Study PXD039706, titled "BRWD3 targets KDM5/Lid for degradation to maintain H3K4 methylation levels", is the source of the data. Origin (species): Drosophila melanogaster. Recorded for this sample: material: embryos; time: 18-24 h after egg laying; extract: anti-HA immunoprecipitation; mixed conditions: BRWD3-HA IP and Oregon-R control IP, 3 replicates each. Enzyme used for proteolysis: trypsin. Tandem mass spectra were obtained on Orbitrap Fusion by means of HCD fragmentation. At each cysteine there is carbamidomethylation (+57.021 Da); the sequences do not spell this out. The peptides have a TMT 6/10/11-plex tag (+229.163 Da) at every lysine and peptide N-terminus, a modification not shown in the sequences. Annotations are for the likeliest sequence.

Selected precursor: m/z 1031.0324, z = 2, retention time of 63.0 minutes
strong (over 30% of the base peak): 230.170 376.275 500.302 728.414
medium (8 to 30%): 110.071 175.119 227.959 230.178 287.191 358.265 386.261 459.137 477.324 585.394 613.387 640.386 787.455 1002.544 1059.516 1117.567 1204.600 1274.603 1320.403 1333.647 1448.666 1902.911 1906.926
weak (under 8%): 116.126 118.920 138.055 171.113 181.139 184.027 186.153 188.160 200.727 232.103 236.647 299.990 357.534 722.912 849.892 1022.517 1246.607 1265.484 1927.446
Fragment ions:
y1 +K: 376.275
y2 +T: 477.324
y3 +Y: 640.386
y4 +F: 787.455
y6 +TN: 1002.544
y7 +D: 1117.567
y8 +S: 1204.600
y9 +E: 1333.647
y10 +D: 1448.666
b1 +G: 287.191
b2 +V: 386.261
b3 +N: 500.302
b4 +I: 613.387
b5 +D: 728.414
b8 +ESD: 1059.516
b10 +TN: 1274.603
a2: 358.265
a4: 585.394
a10: 1246.607
p-NH3 2+: 1022.517
whole tag: 230.170
Proposed sequence: GVNIDESDTNFYTK, probability 99%
Calculated mass: 2060.0468 Da
From protein: G protein-coupled receptor kinase 2 (Gprk2, P32866)
Organism: Drosophila melanogaster
Order taken from the database: T9-N10